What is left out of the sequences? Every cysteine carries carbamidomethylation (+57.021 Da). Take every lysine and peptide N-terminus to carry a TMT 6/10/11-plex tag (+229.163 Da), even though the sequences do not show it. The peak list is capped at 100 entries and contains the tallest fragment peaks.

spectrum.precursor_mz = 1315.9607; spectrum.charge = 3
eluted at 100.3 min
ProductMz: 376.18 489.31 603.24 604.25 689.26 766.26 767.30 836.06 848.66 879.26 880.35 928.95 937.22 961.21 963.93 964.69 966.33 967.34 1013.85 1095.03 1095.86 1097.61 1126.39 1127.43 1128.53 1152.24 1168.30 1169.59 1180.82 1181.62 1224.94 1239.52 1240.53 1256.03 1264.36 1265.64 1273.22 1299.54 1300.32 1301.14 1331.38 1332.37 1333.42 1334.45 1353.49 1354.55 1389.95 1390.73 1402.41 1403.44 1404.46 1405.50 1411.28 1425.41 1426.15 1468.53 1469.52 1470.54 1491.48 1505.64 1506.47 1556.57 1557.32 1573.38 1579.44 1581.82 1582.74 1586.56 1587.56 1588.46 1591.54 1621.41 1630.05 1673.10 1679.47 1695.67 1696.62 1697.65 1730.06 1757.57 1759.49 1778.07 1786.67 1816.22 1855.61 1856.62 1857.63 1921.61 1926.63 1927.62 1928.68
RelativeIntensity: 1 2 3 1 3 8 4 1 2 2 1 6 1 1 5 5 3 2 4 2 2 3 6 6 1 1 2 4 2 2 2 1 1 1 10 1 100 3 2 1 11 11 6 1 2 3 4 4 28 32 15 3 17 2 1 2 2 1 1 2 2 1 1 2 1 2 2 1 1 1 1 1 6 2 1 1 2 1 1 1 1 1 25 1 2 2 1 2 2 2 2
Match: SSWVM[Oxidation]TCAYAPSGNYVACGGLDNICSIYNLK [very high, 99%]
Molecular formula: C166[13C]8H267N41[15N]2O53S4
Calculated monoisotopic mass: 3944.8611 Da
Precursor error: -0.2 ppm
Intensity explained: 25%
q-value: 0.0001
Assignments: 603.24 y3 | 766.26 y4 | 966.33 y6 | 1126.39 y7 | 963.93 y15^2 | 1013.85 y16^2 | 1389.95 y23^2 | 689.26 b4 | 1168.30 b8 | 1331.38 b9 | 1402.41 b10 | 1264.36 y21-NH3^2 | 604.25 y3+i | 767.30 y4+i | 967.34 y6+i | 1332.37 b9+i

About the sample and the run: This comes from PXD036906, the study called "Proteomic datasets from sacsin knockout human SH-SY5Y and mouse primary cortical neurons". The biological source of the sample is Mus musculus. Proteins were digested with trypsin. The data were collected using CID fragmentation. Expect fragment mass errors of up to 0.5 m/z.